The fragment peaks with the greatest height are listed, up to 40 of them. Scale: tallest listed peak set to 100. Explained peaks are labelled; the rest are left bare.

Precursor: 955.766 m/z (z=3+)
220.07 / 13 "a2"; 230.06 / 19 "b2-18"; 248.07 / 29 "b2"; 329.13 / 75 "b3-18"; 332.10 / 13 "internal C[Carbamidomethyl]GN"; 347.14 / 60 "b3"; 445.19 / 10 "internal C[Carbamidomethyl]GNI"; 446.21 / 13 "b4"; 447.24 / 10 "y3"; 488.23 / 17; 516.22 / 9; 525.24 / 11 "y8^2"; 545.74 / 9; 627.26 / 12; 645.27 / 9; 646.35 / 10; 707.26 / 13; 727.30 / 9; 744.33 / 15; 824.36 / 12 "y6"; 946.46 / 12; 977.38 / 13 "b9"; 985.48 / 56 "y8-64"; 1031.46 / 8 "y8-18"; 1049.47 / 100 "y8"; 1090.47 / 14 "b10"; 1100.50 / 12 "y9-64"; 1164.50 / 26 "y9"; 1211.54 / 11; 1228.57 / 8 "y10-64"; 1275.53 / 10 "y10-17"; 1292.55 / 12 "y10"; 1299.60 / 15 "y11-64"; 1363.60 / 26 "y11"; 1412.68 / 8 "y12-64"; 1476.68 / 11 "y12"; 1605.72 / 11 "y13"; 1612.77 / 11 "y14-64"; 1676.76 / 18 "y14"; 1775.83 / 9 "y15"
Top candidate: C[Carbamidomethyl]SVVEAC[Carbamidomethyl]GNIVAELAQDPQTM[Oxidation]EHYK, probability 0.99
PTMs: carbamidomethylation on C1, carbamidomethylation on C7 and oxidation on M21
Molecular formula: C119H189N33O43S3
Explained intensity: 83%
Bond coverage: 14 of 24
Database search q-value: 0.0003
Precursor neutral mass: 2864.276 Da
Order taken from the database: C1-S2, E5-N9, P18-Q19, T20-E22, H23-K25

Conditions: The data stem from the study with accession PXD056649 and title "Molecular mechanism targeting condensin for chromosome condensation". The sample is from Saccharomyces cerevisiae. Sample conditions: material: recombinant full-length Sgo1 with condensin holo-complex; treatment: BS3 crosslinking; extract: gel band, GluC then trypsin digest. Enzyme used for proteolysis: trypsin. The instrument used was Orbitrap Fusion Lumos.